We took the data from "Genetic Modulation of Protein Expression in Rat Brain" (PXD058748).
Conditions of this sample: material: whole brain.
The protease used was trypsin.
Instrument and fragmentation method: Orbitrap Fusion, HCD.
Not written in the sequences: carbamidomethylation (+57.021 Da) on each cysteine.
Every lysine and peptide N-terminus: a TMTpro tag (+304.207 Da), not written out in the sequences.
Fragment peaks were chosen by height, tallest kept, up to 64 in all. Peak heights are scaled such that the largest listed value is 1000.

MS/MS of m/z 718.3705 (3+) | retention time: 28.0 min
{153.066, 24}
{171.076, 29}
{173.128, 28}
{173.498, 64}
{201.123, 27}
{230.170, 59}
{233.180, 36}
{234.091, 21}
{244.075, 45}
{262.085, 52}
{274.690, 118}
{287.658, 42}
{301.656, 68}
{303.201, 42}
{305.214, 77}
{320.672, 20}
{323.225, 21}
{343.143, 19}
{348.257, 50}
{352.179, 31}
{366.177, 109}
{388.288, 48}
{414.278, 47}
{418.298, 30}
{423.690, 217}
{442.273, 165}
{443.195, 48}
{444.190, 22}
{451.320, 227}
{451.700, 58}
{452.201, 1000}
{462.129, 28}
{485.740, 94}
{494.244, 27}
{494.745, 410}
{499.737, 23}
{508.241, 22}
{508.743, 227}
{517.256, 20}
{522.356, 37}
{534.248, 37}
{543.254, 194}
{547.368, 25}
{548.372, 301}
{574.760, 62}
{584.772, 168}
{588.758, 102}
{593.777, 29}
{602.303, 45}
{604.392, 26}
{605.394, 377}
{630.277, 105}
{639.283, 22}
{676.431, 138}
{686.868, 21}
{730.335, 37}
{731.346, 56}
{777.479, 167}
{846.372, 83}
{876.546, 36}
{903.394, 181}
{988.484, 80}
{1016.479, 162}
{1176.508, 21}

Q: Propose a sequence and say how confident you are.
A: HCEDGICTVTAGPK
Estimated probability: 99%
Other candidates: -

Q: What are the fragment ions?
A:
m/z 173.128: internal TV-CO
m/z 201.123: internal TV
m/z 234.091: internal CT-CO
m/z 244.075: internal CT-H2O
m/z 262.085: internal CT
m/z 274.690: y2 2+
m/z 301.656: b2 2+
m/z 303.201: y3 2+
m/z 305.214: intact tag
m/z 366.177: b3 2+
m/z 414.278: a1
m/z 423.690: b4 2+
m/z 442.273: b1
m/z 443.195: b5-H2O 2+
m/z 451.320: y1
m/z 452.201: b5 2+
m/z 462.129: internal CEDG
m/z 499.737: b6-H2O 2+
m/z 508.743: b6 2+
m/z 548.372: y2
m/z 588.758: b7 2+
m/z 602.303: b2
m/z 605.394: y3
m/z 630.277: b8-H2O 2+
m/z 639.283: b8 2+
m/z 676.431: y4
m/z 730.335: b10-H2O 2+
m/z 731.346: b3
m/z 777.479: y5
m/z 846.372: b4
m/z 876.546: y6
m/z 903.394: b5
m/z 988.484: a6
m/z 1016.479: b6
m/z 1176.508: b7

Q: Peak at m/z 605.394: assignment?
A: Assignment for m/z 605.394: y3, i.e. the last 3 residues (GPK), charge 1+.

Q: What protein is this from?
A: Nuclear factor NF-kappa-B p105 subunit (Nfkb1, Q63369), residues 116 to 129.